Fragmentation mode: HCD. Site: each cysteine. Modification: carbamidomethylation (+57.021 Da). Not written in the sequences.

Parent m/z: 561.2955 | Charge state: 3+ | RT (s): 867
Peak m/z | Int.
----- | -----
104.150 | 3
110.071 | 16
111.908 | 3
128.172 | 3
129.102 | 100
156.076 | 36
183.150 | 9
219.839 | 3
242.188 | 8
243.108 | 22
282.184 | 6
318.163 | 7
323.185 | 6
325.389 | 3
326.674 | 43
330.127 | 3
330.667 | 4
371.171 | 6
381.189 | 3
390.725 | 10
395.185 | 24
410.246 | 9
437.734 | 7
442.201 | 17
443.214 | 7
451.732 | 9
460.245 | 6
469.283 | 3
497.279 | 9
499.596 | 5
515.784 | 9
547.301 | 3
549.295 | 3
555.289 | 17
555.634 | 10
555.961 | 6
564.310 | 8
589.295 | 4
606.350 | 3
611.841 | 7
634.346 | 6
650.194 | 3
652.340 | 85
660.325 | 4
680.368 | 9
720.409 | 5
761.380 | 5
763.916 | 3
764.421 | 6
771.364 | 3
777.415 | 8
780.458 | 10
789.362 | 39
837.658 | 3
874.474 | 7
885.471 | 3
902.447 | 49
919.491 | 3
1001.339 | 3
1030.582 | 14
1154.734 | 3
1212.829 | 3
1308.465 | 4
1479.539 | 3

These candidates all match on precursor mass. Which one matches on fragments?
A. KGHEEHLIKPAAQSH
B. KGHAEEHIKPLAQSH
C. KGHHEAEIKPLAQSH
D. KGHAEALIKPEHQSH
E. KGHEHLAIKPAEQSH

Answer: C

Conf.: 99%
Fragment assignments:
* 652.340 = y6
* 902.447 = b8
* 326.674 = y6 2+
* 789.362 = b7
* 156.076 = y1
* 395.185 = b7 2+
* 243.108 = y2
* 555.289 = y5
* 442.201 = y4
* 110.071 = imm. H
* 555.634 = prec-NH3 3+
* 390.725 = y7 2+
* 515.784 = b9 2+
* 680.368 = y12 2+
* 451.732 = b8 2+
* 242.188 = IK internal
* 564.310 = b10 2+
* 443.214 = b4-NH3
* 318.163 = y6-NH3 2+
* 611.841 = b11-H2O 2+
* 323.185 = b3
* 282.184 = PLA internal
* 460.245 = b4
* 371.171 = y3
* 634.346 = y6-H2O
* 720.409 = b13 2+
* 499.596 = y13 3+
* 589.295 = b5
* 330.667 = b6 2+
* 660.325 = b6
* 547.301 = y10 2+
* 763.916 = b14 2+
* 771.364 = b7-H2O